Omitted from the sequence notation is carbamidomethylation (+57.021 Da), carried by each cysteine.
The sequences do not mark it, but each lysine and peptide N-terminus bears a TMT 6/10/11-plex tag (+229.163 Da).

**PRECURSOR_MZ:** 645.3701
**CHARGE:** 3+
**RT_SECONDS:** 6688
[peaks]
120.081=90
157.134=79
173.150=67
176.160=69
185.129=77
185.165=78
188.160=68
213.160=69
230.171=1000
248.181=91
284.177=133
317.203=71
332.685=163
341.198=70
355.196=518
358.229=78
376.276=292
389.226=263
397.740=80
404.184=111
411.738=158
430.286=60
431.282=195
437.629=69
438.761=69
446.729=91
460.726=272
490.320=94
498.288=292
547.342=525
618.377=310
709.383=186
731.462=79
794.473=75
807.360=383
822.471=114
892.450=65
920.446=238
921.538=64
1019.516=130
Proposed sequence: QAS(ph)PNIVIALAGNK (prob. 0.99)
Mods: phosphorylation on S3; Elemental formula: C77[13C]8H147N20[15N]2O26P; Theoretical neutral mass: 1933.0804 Da; Precursor mass error: +4.2 ppm; Cleavages seen: 9 of 13; From protein: Ras-related protein Rab-5C (Rab5c, P35278); Precursor neutral mass: 1933.088 Da; Stretches of unproven order: A2-N5, I8-A9
Labelled peaks:
m/z 230.171: tag ion
m/z 547.342: y3
m/z 807.360: b5
m/z 618.377: y4
m/z 376.276: y1
m/z 498.288: b3-H3PO4
m/z 920.446: b6
m/z 709.383: b5-H3PO4
m/z 1019.516: b7
m/z 822.471: b6-H3PO4
m/z 490.320: y2
m/z 157.134: IA-CO internal
m/z 731.462: y5
m/z 358.229: b1
m/z 185.165: IV-CO internal
m/z 185.129: IA internal
m/z 213.160: IV internal
m/z 892.450: a6
m/z 921.538: b7-H3PO4

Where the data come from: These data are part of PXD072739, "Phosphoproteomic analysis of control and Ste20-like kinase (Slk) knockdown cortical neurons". The sample comes from Mus musculus. The study asks which phosphorylation sites in mouse cortical neurons depend on the kinase SLK. Cultured neurons were transduced with control or shRNA against Slk lentivirus (5 replicates each), TMT10plex-labelled, combined, phospho-enriched and fractionated, so each run holds all conditions mixed. Sample conditions: material: cultured cortical neurons; time: 14-15 days in vitro; medium: Basal Medium Eagle with B-27, FBS, glucose, L-glutamine; extract: phosphopeptide enrichment; mixed conditions: control vector (channels 126-128C) and Slk knockdown shRNA (channels 129N-131). Enzyme: trypsin. Instrument = Q Exactive; fragmentation = HCD.